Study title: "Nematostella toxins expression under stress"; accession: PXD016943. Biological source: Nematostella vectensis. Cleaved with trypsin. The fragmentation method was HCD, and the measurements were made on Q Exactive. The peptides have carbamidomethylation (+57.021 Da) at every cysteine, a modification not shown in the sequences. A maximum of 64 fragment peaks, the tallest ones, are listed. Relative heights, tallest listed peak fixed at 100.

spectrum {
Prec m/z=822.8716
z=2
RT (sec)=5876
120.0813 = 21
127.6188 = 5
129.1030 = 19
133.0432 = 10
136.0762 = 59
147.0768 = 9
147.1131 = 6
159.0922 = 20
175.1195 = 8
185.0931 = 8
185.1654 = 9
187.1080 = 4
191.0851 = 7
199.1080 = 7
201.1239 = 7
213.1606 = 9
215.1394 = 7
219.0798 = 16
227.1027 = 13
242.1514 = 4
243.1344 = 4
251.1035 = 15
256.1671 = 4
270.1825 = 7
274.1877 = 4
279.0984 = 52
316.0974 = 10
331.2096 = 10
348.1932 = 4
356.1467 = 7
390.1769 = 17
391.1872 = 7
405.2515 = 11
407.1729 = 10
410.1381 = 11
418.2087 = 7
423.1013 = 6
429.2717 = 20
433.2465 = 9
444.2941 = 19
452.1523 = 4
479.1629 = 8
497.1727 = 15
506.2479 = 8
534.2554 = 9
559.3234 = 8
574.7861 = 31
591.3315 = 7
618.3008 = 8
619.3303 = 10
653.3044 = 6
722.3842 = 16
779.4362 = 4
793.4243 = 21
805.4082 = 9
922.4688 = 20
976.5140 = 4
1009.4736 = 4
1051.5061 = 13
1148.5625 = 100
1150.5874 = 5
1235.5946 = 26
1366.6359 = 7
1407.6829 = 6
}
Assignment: YDMSPEEAYDLGVR (high)
Modifications: none
Molecular formula: C71H105N17O26S
Monoisotopic mass: 1643.7137 Da
Mass error: +9.1 ppm
Share of listed intensity explained: 62%
Bonds covered: 12 of 13
Protein match: Proteasome subunit beta (NEMVEDRAFT_v1g173323, A7SQV3)
Species: Nematostella vectensis
Interpreted peaks: 136.0762 imm(Y), 175.1195 y1+, 185.0931 internal-SP, 191.0851 internal-MS-CO, 199.1080 internal-PE-CO, 219.0798 internal-MS, 227.1027 internal-PE, 251.1035 a2+, 270.1825 internal-LGV, 274.1877 y2+, 279.0984 b2+, 331.2096 y3+, 356.1467 internal-PEE, 410.1381 b3+, 444.2941 y4+, 479.1629 b4-H2O+, 497.1727 b4+, 559.3234 y5+, 574.7861 y10++, 618.3008 y11++, 722.3842 y6+, 793.4243 y7+, 922.4688 y8+, 1051.5061 y9+, 1148.5625 y10+, 1235.5946 y11+, 1366.6359 y12+